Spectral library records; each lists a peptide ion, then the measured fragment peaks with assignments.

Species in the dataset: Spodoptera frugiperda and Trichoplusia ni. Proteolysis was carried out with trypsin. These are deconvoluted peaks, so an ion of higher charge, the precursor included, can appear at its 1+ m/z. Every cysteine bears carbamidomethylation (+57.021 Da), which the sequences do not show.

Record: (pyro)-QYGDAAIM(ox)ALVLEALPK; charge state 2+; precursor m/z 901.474
Mz=120.081 intensity=11
Mz=129.102 intensity=17 ion=y1-H2O
Mz=130.086 intensity=5 ion=y1-NH3
Mz=136.076 intensity=10 ion=imm Y
Mz=147.113 intensity=15 ion=y1
Mz=159.113 intensity=4
Mz=198.087 intensity=5
Mz=215.140 intensity=10
Mz=226.155 intensity=9 ion=y2-H2O
Mz=244.094 intensity=17 ion=int GDA
Mz=244.165 intensity=72 ion=y2
Mz=247.108 intensity=13 ion=a2
Mz=275.103 intensity=26 ion=b2
Mz=314.172 intensity=5 ion=int LEA
Mz=332.164 intensity=15 ion=int AIM(ox)
Mz=357.251 intensity=10 ion=y3
Mz=401.148 intensity=19
Mz=419.158 intensity=10 ion=a4
Mz=428.288 intensity=10 ion=y4
Mz=431.235 intensity=4 ion=int M(ox)ALV
Mz=447.152 intensity=100 ion=b4
Mz=472.183 intensity=5
Mz=490.193 intensity=12 ion=a5
Mz=518.188 intensity=78 ion=b5
Mz=543.224 intensity=4
Mz=564.316 intensity=4
Mz=589.225 intensity=52 ion=b6
Mz=597.362 intensity=4
Mz=670.415 intensity=17 ion=y6
Mz=702.310 intensity=11 ion=b7
Mz=769.483 intensity=4 ion=y7
Mz=770.486 intensity=5
Mz=850.333 intensity=8
Mz=953.607 intensity=9 ion=y9
Mz=1034.459 intensity=5
Mz=1036.644 intensity=18 ion=y10-CH4SO
Mz=1046.529 intensity=18
Mz=1149.734 intensity=5 ion=y11-CH4SO
Mz=1316.603 intensity=19
Mz=1387.632 intensity=13
Match probability: 99%